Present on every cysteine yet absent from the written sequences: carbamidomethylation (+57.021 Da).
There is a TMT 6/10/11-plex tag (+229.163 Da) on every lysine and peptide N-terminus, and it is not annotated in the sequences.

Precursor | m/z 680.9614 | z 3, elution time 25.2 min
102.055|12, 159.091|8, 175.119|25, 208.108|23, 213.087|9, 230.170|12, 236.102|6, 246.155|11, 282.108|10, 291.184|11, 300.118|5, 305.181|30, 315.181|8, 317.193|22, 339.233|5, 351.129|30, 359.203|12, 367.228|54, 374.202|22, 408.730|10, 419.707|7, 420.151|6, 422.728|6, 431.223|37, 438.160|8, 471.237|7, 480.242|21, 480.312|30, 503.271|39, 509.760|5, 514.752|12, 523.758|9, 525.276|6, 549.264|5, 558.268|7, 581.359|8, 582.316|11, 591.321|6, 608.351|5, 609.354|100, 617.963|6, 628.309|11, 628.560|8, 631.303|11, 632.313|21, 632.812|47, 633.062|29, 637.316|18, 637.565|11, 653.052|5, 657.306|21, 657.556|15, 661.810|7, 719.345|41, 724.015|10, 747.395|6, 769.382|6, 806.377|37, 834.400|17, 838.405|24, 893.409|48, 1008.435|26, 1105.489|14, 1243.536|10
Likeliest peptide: HLECS[Phospho]PDSSSEWAAR
Conf.: 99%
Mods: phosphorylation on S5
Calculated monoisotopic mass: 2039.8611 Da
Precursor error: +0.6 ppm
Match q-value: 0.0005
Organism: Danio rerio
Neutral mass: 2039.862 Da
Annotated peaks: 609.354 [b3], 367.228 [b1], 893.409 [y8], 719.345 [y6], 503.271 [y4], 806.377 [y7], 480.312 [b2], 305.181 [b3++], 1008.435 [y9], 175.119 [y1], 838.405 [b5-H3PO4], 317.193 [y3], 632.313 [y5], 1105.489 [y10], 102.055 [imm. E], 230.170 [cleaved tag], 246.155 [y2], 282.108 [internal-PDS-H2O], 213.087 [internal-PD], 581.359 [a3], 159.091 [imm. W], 419.707 [b5-H3PO4++], 769.382 [b4], 300.118 [internal-PDS], 339.233 [a1]

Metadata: The sample was sourced from Danio rerio. enzyme=trypsin. How were the spectra acquired? On Q Exactive Plus, using HCD.